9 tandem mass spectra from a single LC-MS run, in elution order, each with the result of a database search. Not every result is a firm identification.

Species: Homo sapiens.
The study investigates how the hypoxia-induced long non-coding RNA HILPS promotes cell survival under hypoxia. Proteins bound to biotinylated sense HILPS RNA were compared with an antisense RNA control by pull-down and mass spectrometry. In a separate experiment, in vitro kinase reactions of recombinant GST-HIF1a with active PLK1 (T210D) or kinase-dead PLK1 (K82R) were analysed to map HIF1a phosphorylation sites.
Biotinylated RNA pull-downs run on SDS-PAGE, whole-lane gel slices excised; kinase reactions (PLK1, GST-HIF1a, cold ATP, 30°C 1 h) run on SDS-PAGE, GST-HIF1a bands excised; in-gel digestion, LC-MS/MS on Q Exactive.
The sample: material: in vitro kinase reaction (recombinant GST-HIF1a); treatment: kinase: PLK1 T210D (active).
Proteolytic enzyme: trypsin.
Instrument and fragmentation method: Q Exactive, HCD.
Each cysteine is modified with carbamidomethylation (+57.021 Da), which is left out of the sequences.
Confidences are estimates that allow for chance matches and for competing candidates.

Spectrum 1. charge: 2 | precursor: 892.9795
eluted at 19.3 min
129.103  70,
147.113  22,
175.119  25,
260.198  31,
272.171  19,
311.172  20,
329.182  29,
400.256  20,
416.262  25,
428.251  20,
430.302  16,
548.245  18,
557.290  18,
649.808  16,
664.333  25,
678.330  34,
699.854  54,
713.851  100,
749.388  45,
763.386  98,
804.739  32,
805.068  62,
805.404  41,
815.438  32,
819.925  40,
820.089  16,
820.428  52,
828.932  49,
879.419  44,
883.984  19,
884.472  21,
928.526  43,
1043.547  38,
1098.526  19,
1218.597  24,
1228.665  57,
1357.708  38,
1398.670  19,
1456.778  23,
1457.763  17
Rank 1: KAEVEGKDLPEHAVLK with a sodium ion in place of a proton (+21.982 Da) (unlocalised)
Est. probability: 90%
Alternative assignments: none
Fragment annotation:
mz,ion
147.113,y1
260.198,y2
430.302,y4
815.438,y7
928.526,y8
1043.547,y9
1228.665,y11
1357.708,y12
1456.778,y13
828.932,y15 2+
329.182,b3
428.251,b4
557.290,b5
1218.597,b11
678.330,b12 2+
713.851,b13 2+
763.386,b14 2+
819.925,b15 2+
129.103,y1-H2O
311.172,b3-H2O
400.256,a4
884.472,prec-NH3 2+
820.428,b15 2+ 13C

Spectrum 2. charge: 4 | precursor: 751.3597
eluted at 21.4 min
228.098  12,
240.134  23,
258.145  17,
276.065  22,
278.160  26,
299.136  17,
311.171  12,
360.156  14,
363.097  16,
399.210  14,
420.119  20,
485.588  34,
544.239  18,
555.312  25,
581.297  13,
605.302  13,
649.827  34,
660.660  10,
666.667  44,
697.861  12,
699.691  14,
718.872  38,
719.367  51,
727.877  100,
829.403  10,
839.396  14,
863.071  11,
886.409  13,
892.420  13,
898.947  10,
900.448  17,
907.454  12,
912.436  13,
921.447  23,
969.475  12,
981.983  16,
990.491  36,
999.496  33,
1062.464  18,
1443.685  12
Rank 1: VASASAGSCDVPSPFN[+0.9840]HRPGSHLDSHRR
Est. probability: 85%
Alternative assignments: none of these [15%]
Molecular formula: C124H192N44O42S
Bonds covered: 9 of 27
Order not fixed by the main ion series: V1-S3, A4-S5, G7-D10, P12-S13, P14-N16, H17-R18, P19-D24, S25-R28
Fragment annotation:
mz,ion
555.312,y4
278.160,y4 2+
581.297,y10 2+
727.877,y12 2+
485.588,y12 3+
907.454,y15 2+
605.302,y15 3+
999.496,y17 2+
666.667,y17 3+
699.691,y18 3+
839.396,y22 3+
863.071,y23 3+
258.145,b3
990.491,y8-NH3
718.872,y12-H2O 2+
719.367,y12-NH3 2+
898.947,y15-NH3 2+
240.134,b3-H2O
311.171,b4-H2O
276.065,int CD
360.156,int PFN[+0.9840]
363.097,int SCD
420.119,int GSCD
544.239,int PSPFN[+0.9840]

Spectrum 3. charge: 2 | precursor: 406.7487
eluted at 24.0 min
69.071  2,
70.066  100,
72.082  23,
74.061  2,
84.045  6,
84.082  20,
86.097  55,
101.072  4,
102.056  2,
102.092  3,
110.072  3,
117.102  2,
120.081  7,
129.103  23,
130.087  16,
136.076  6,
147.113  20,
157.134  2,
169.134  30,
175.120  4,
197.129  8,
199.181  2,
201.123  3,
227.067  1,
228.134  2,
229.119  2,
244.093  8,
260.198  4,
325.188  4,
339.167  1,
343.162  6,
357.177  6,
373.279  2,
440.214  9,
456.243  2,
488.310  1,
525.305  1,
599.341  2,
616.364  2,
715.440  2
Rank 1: PVQDLIK
Est. probability: 90%
Alternative assignments: none
Molecular formula: C37H65N9O11
Bonds covered: 6 of 6
Order not fixed by the main ion series: none
Fragment annotation:
mz,ion
147.113,y1
260.198,y2
373.279,y3
488.310,y4
616.364,y5
715.440,y6
197.129,b2
325.188,b3
440.214,b4
129.103,y1-H2O
130.087,y1-NH3
599.341,y5-NH3
169.134,a2
201.123,int DL-CO
228.134,int VQ
229.119,int DL
244.093,int QD
343.162,int VQD
357.177,int QDL
456.243,int VQDL
70.066,immonium P
72.082,immonium V
84.045,immonium Q-NH3
84.082,immonium K-NH3
86.097,immonium L/I
101.072,immonium Q

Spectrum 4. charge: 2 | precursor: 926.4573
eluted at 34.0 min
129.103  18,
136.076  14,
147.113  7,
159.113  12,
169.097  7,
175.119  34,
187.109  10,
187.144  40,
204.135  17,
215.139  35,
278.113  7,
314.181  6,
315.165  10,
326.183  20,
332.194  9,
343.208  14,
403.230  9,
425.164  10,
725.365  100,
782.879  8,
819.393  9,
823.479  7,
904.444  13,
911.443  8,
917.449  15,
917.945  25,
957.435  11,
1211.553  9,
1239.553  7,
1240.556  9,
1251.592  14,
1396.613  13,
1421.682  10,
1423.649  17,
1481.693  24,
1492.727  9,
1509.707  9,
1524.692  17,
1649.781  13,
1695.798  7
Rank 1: TLLTGDGGGEATGSPLAQGK with a sodium ion in place of a proton (+21.982 Da); the site is not settled
Est. probability: 40%
Alternative assignments: none of these [60%]
Fragment annotation:
mz,ion
147.113,y1
204.135,y2
332.194,y3
403.230,y4
1251.592,y14
1423.649,y16
1524.692,y17
819.393,y18 2+
215.139,b2
1239.553,b14
129.103,y1-H2O
187.109,y2-NH3
314.181,y3-H2O
315.165,y3-NH3
187.144,a2
1211.553,a14
917.449,prec-H2O 2+
917.945,prec-NH3 2+
1240.556,b14 13C

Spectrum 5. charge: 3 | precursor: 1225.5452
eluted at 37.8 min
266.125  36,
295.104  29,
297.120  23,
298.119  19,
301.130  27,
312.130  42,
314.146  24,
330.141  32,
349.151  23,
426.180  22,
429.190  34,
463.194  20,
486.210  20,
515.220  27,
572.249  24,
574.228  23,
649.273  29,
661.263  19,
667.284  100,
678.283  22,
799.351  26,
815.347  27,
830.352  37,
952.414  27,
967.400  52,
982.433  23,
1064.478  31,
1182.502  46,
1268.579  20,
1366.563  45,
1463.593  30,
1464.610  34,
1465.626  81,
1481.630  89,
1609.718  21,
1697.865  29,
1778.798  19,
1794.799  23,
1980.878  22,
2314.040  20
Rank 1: NQSQGYNQWQQGQFWGQKPW[+15.9949]SQHYHQGYY
Est. probability: 35%
Alternative assignments: NQSQGYNQWQQGQFWGQKP[+15.9949]WSQHYHQGYY [5%]; none of these [60%]
Fragment annotation, assuming the first:
mz,ion
667.284,y5
830.352,y6
967.400,y7
1182.502,y9
1481.630,y11
1609.718,y12
1794.799,y14
1980.878,y15
1064.478,y16 2+
330.141,b3
515.220,b5
678.283,b6
1366.563,y10-H2O
1464.610,y11-NH3
982.433,y15-NH3 2+
312.130,b3-H2O
661.263,b6-NH3
266.125,int QH
301.130,int HY
314.146,int QQG
349.151,int QGY
429.190,int NQW
463.194,int QGYN
486.210,int YHQG
815.347,int PW[+15.9949]SQHY

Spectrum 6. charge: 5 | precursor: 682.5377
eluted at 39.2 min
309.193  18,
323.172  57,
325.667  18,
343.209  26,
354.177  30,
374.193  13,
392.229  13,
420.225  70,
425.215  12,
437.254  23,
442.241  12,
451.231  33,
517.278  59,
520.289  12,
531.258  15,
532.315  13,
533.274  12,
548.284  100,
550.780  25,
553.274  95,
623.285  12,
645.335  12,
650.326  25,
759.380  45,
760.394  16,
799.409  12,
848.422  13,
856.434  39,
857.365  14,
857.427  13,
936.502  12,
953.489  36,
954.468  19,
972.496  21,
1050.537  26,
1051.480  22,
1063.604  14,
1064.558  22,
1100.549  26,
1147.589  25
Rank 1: APQQQPPPQQPPPPQPPPQQPPPPPSYS[+79.9663]PAR
Est. probability: 70%
Alternative assignments: APQQQPPPQQPPPPQPPPQQPPPPPS[+79.9663]YSPAR [15%]
Fragment annotation, assuming the first:
mz,ion
343.209,y3
857.365,y7
623.285,y11 2+
425.215,b4
553.274,b5
650.326,b6
972.496,b9
1100.549,b10
759.380,y7-H3PO4
856.434,y8-H3PO4
953.489,y9-H3PO4
1050.537,y10-H3PO4
1147.589,y11-H3PO4
799.409,y15-H3PO4 2+
323.172,int QPP
354.177,int PQQ
420.225,int QPPP
451.231,int QQPP
517.278,int PPPPQ
548.284,int PPPQQ
645.335,int PPPQQP

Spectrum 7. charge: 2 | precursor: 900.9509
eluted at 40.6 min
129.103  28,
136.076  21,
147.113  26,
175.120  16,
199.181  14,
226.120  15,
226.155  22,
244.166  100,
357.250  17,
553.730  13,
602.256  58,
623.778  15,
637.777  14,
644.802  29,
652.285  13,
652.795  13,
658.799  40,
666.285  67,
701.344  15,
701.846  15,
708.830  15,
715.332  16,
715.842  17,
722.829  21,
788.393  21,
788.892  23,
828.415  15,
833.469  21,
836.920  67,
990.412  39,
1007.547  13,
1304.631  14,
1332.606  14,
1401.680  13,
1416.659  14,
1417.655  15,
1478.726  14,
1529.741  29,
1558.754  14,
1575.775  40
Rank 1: GAPPSSNIEDFHGLLPK plus a sodium ion in place of a proton (+21.982 Da), site not determined
Est. probability: 90%
Alternative assignments: none
Fragment annotation:
mz,ion
147.113,y1
244.166,y2
357.250,y3
1478.726,y13
1575.775,y14
788.393,y14 2+
836.920,y15 2+
226.120,b3
990.412,b10
637.777,b12 2+
666.285,b13 2+
722.829,b14 2+
129.103,y1-H2O
226.155,y2-H2O
1558.754,y14-NH3
788.892,y14 2+ 13C

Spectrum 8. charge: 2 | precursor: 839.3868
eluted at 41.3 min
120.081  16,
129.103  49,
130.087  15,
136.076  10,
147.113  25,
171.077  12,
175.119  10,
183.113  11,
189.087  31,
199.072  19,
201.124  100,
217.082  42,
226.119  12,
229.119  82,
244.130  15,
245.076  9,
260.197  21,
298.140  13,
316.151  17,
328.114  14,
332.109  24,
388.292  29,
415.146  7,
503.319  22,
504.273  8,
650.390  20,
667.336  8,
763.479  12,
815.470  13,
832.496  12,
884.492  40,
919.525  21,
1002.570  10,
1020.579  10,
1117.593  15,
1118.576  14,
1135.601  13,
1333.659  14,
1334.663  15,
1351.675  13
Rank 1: VESEDTSS[+79.9663]LFDKLK
Est. probability: 80%
Alternative assignments: VESEDTS[+79.9663]SLFDKLK [15%]
Fragment annotation, assuming the first:
mz,ion
147.113,y1
260.197,y2
388.292,y3
503.319,y4
650.390,y5
763.479,y6
229.119,b2
316.151,b3
129.103,y1-H2O
130.087,y1-NH3
832.496,y7-H3PO4
919.525,y8-H3PO4
1020.579,y9-H3PO4
1135.601,y10-H3PO4
1351.675,y12-H3PO4
298.140,b3-H2O
201.124,a2
171.077,int TS-H2O
189.087,int TS
199.072,int ES-H2O
217.082,int ES
244.130,int DK
245.076,int ED
332.109,int SED
120.081,immonium F

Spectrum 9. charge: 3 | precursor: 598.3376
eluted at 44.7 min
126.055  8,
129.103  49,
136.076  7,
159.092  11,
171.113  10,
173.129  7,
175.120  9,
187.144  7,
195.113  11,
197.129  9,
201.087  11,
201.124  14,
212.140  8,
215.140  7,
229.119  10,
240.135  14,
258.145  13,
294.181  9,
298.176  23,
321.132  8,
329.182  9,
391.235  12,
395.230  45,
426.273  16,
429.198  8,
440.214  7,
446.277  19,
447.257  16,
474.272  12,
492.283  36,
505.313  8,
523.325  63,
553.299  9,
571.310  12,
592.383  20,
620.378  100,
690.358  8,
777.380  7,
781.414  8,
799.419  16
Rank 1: none found